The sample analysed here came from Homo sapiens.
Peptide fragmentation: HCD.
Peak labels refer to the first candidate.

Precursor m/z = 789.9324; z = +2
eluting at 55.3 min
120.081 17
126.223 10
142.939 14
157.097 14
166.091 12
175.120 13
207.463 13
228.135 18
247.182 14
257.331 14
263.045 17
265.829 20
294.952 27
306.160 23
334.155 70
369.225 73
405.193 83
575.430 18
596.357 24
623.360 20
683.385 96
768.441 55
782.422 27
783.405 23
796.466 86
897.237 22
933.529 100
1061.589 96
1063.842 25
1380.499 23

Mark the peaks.
mz,ion
933.53,y8
1061.59,y9
683.39,y6
796.47,y7
405.19,b3
369.23,y3
334.16,b2
596.36,y5
306.16,a2
623.36,y11^2
228.14,int(LN)
120.08,immonium F
175.12,y1

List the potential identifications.
WFAIQHISLNPPR, probability 99%

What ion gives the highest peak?
The ion y8 accounts for m/z 933.529: the last 8 residues (HISLNPPR), charge 1+.

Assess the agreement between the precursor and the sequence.
Against the calculated m/z of 789.9306, the error is +2.3 ppm.

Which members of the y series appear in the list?
y1, y3, y5, y6, y7, y8, y9 and y11.

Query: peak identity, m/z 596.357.
m/z 596.357 corresponds to y5, i.e. the last 5 residues (LNPPR), charge 1+.